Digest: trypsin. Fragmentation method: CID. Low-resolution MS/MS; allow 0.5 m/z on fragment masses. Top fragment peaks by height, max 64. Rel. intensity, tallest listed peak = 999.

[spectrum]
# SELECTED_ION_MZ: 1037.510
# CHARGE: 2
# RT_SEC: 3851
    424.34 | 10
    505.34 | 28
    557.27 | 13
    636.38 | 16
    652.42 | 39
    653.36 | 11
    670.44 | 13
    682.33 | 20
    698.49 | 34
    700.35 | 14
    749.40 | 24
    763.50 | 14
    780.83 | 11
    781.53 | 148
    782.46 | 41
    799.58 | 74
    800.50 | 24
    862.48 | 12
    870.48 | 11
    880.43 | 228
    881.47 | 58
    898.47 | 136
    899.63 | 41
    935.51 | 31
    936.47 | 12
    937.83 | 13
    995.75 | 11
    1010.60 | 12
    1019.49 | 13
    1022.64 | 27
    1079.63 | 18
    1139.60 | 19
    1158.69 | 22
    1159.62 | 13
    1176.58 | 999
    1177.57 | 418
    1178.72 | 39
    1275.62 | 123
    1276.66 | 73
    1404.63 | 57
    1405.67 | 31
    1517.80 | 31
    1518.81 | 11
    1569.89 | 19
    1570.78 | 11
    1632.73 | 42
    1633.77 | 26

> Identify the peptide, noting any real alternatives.
TVAAVDLEVPGSGELMGGSER
Conf.: 0.99

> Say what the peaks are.
1176.58 (y12), 1177.57 (y12 M+1), 880.43 (b9-H2O), 781.53 (b8-H2O), 898.47 (b9), 1275.62 (y13), 799.58 (b8), 1276.66 (y13 M+1), 881.47 (b9-H2O M+1), 1404.63 (y14), 1632.73 (y16), 782.46 (b8-H2O M+1), 899.63 (b9 M+1), 652.42 (b7-H2O), 1517.80 (y15), 935.51 (y9), 1405.67 (y14 M+1), 505.34 (y5), 1022.64 (y10), 1633.77 (y16 M+1), 800.50 (b8 M+1), 749.40 (y7), 1158.69 (y12-H2O), 1139.60 (b12), 936.47 (y9 M+1), 1518.81 (y15 M+1), 653.36 (b7-H2O M+1)

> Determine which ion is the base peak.
m/z 1176.58 is y12: the last 12 residues (PGSGELMGGSER), charge 1+.